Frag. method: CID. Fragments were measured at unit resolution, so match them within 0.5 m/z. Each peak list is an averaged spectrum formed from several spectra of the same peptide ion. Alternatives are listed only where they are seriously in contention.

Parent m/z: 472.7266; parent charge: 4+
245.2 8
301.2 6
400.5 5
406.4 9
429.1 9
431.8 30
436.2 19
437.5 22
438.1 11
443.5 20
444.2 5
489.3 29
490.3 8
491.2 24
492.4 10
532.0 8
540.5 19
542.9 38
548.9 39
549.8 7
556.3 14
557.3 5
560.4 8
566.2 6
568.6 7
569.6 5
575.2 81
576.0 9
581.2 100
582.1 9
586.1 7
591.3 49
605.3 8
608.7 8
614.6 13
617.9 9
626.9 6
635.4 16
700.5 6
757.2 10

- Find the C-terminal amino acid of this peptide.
  Lysine, i.e. K.

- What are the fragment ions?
    489.3 y5
  560.4 y6 +A
  617.9 y11++
  757.2 y13++ +DY
  548.9 y14+++ +M
  581.2 y15+++ +P
  245.2 b2 +FP
  491.2 b4 +MD
  614.6 b9++
  700.5 b11++ +TA
  540.5 y10-H2O++
  605.3 b9-H2O++
  490.3 y5 13C
  492.4 b4 13C

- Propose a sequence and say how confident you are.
  FPMDYHIWHTAPSTGK [confident]

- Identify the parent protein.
  Uba3-binding protein but2 (but2, P87167), residues 63 to 78.

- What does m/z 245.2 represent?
  m/z 245.2 is identified as b2, representing the first 2 residues (FP), charge 1+.

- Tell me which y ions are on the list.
  y5, y6, y11, y13, y14 and y15.

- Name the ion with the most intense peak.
  m/z 581.2, ion y15+++, the last 15 residues (PMDYHIWHTAPSTGK), charge 3+.